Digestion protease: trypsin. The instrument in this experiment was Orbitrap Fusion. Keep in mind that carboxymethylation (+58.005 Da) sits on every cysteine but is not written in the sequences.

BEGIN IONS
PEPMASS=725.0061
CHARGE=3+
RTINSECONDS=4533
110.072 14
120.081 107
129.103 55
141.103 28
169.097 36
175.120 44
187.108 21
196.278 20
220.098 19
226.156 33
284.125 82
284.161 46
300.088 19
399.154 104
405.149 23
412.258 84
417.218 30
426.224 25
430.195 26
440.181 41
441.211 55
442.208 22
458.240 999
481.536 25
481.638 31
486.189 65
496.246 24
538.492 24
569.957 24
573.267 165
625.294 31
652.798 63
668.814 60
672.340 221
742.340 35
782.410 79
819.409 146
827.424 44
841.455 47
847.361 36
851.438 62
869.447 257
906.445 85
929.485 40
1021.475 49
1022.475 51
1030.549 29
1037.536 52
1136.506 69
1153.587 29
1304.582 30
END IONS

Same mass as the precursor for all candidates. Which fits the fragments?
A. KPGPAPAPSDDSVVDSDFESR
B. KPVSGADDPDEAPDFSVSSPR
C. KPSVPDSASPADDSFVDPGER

C, peptide KPSVPDSASPADDSFVDPGER.

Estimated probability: 0.99
Marked peaks: 120.081 -> immonium F | 141.103 -> PA-CO internal | 169.097 -> PA internal | 175.120 -> y_1 | 187.108 -> SV internal | 226.156 -> b_2 | 284.125 -> PAD internal | 284.161 -> PSV internal | 399.154 -> PADD internal | 412.258 -> b_4 | 426.224 -> b_9-H2O^2 | 441.211 -> y_4-NH3 | 458.240 -> y_4 | 486.189 -> PADDS internal | 496.246 -> PSVPD internal | 573.267 -> y_5 | 625.294 -> b_13-H2O^2 | 652.798 -> y_12^2 | 668.814 -> b_14-H2O^2 | 672.340 -> y_6 | 742.340 -> b_15-H2O^2 | 782.410 -> b_8 | 819.409 -> y_7 | 841.455 -> a_9 | 851.438 -> b_9-H2O | 869.447 -> b_9 | 906.445 -> y_8 | 1021.475 -> y_9 | 1022.475 -> y_9 M+1 | 1037.536 -> b_11 | 1136.506 -> y_10 | 1304.582 -> y_12